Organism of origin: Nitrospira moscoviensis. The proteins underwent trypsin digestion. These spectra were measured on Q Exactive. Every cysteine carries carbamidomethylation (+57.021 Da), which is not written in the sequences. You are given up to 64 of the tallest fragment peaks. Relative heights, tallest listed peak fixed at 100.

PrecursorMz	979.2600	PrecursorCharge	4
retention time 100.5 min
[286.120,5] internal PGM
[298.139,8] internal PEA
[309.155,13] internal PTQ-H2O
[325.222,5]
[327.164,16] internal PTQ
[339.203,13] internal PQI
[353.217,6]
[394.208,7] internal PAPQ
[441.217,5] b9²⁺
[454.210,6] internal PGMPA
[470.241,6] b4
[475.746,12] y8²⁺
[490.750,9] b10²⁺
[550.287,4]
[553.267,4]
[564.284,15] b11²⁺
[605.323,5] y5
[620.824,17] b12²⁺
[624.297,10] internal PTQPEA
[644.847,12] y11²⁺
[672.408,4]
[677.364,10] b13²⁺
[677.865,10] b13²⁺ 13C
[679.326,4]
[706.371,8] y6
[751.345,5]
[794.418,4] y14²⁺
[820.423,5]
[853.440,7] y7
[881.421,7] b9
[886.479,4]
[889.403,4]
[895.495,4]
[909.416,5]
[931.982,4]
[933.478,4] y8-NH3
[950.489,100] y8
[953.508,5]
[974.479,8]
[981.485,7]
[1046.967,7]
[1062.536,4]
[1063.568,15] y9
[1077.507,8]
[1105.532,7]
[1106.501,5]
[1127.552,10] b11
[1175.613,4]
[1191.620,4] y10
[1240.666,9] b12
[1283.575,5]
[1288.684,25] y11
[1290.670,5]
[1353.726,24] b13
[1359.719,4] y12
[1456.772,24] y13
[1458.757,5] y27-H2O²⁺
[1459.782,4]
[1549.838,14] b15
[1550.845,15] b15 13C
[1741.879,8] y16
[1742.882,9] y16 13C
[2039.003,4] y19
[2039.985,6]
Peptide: KHGFPGDAAVFLLPVPTQPEAPGMPAPQIPFTTEISR - 99%
Precursor mass error: -3.3 ppm | Intensity explained: 78% | From protein: Uncharacterized protein (NITMOv2_4591, A0A0K2GJ39) | Taxon: Nitrospira moscoviensis | Order not shown by the fragments: K1-F4, P5-A9, P14-V15, P16-Q18, P19-A21, P22-G23, T33-R37